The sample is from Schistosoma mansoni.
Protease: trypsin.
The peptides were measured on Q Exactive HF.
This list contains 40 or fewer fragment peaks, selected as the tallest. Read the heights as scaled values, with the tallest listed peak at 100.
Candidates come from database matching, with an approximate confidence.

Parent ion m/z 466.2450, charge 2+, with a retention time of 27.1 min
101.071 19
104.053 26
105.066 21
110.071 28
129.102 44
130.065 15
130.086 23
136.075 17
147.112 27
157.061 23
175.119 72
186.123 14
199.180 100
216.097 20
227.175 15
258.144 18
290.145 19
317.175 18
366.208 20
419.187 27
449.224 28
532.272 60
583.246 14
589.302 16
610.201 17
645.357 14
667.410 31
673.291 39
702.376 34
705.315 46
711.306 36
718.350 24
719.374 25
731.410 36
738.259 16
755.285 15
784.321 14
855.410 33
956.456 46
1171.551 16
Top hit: LLTDDAQR
Reliability: good
Monoisotopic mass: 930.4771 Da
Matched intensity: 22%
Cleavages seen: 2 of 7
Source protein: Putative laminin gamma-1 chain (A0A3Q0KS26)
Protein positions: 1080-1087
Measured neutral mass: 930.475 Da
Order taken from the database: T3-Q7
Ion assignments:
m/z 175.119: y1 +R
m/z 705.315: y6
m/z 227.175: b2 +LL
m/z 199.180: a2
m/z 101.071: Q immonium
Likely interfering peptide: QSHC[+57.0215]NAGLLEDR (3+), giving b2 216.097, y2 290.145, y3 419.187, y4 532.272, y5 645.357, y6 702.376, b7 755.285